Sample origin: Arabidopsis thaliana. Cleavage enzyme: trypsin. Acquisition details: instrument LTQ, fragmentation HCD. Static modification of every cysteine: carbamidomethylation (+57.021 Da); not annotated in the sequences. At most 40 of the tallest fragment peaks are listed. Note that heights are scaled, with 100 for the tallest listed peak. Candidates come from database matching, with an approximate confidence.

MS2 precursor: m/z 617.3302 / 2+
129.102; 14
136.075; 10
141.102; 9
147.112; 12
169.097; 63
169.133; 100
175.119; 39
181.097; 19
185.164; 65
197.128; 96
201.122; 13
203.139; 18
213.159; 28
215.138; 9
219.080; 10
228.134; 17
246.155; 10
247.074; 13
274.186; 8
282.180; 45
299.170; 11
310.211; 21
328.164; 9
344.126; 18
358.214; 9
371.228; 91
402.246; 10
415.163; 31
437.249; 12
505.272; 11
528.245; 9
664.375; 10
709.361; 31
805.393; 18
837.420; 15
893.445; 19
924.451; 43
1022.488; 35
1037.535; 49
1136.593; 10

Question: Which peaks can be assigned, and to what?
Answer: 175.119: y1 +R | 505.272: y5 | 709.361: y7 +GF | 837.420: y8 +Q | 924.451: y9 +S | 1037.535: y10 +L | 1136.593: y11 +V | 197.128: b2 +PV | 310.211: b3 +L | 169.133: a2

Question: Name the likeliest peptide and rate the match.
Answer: PVLSQGFGATTR (very strong)